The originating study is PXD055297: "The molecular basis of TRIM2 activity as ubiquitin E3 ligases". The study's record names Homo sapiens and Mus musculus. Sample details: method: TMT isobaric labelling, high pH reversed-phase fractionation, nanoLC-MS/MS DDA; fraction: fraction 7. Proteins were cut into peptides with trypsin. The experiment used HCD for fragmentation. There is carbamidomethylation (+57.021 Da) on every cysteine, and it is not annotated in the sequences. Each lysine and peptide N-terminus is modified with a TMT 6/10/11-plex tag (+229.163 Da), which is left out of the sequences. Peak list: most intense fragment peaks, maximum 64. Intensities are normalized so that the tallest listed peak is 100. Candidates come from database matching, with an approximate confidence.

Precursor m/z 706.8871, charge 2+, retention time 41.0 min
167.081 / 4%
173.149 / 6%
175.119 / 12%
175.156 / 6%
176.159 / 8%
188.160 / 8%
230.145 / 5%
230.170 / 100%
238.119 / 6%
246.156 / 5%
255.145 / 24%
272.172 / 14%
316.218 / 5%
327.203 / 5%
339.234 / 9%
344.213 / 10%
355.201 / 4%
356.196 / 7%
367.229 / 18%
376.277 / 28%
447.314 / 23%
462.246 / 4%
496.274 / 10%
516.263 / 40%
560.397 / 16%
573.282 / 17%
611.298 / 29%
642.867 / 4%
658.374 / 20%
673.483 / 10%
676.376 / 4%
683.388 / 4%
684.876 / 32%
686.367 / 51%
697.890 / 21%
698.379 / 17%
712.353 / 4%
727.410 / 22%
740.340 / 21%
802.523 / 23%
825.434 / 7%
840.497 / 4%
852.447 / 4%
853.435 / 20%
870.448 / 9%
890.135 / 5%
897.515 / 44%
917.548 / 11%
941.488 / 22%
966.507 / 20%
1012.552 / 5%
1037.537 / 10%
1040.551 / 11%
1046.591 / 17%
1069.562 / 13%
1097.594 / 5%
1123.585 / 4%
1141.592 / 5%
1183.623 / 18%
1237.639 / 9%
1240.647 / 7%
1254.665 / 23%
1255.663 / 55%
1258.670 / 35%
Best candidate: NGDGLPSAVTPR, probability 0.99
Mods: only the fixed ones
Precursor error: -1.8 ppm
Intensity explained: 47%
Cleavages seen: 9 of 11
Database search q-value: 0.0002
From protein: Nucleoporin NUP188 (Nup188, Q6ZQH8)
Location: 1506-1517
Organism: Mus musculus
Measured neutral mass: 1411.760 Da
Residues the ladder does not order: G2-D3, P6-S7
Peak assignments:
167.081 / 4% <?>
173.149 / 6% <?>
175.119 / 12% <y1+>
175.156 / 6% <?>
176.159 / 8% <?>
188.160 / 8% <?>
230.145 / 5% <?>
230.170 / 100% <cleaved tag>
238.119 / 6% <?>
246.156 / 5% <?>
255.145 / 24% <y2-NH3+>
272.172 / 14% <y2+>
316.218 / 5% <a1+>
327.203 / 5% <?>
339.234 / 9% <?>
344.213 / 10% <b1+>
355.201 / 4% <y7-H2O++>
356.196 / 7% <y3-NH3+>
367.229 / 18% <?>
376.277 / 28% <?>
447.314 / 23% <?>
462.246 / 4% <?>
496.274 / 10% <?>
516.263 / 40% <b3+>
560.397 / 16% <?>
573.282 / 17% <b4+>
611.298 / 29% <?>
642.867 / 4% <?>
658.374 / 20% <a5+>
673.483 / 10% <?>
676.376 / 4% <?>
683.388 / 4% <?>
684.876 / 32% <?>
686.367 / 51% <b5+>
697.890 / 21% <precursor-H2O++>
698.379 / 17% <precursor-NH3++>
712.353 / 4% <?>
727.410 / 22% <y7+>
740.340 / 21% <?>
802.523 / 23% <?>
825.434 / 7% <?>
840.497 / 4% <y8+>
852.447 / 4% <b7-H2O+>
853.435 / 20% <?>
870.448 / 9% <b7+>
890.135 / 5% <?>
897.515 / 44% <y9+>
917.548 / 11% <?>
941.488 / 22% <b8+>
966.507 / 20% <?>
1012.552 / 5% <?>
1037.537 / 10% <?>
1040.551 / 11% <b9+>
1046.591 / 17% <?>
1069.562 / 13% <y11+>
1097.594 / 5% <?>
1123.585 / 4% <b10-H2O+>
1141.592 / 5% <?>
1183.623 / 18% <?>
1237.639 / 9% <?>
1240.647 / 7% <?>
1254.665 / 23% <?>
1255.663 / 55% <?>
1258.670 / 35% <?>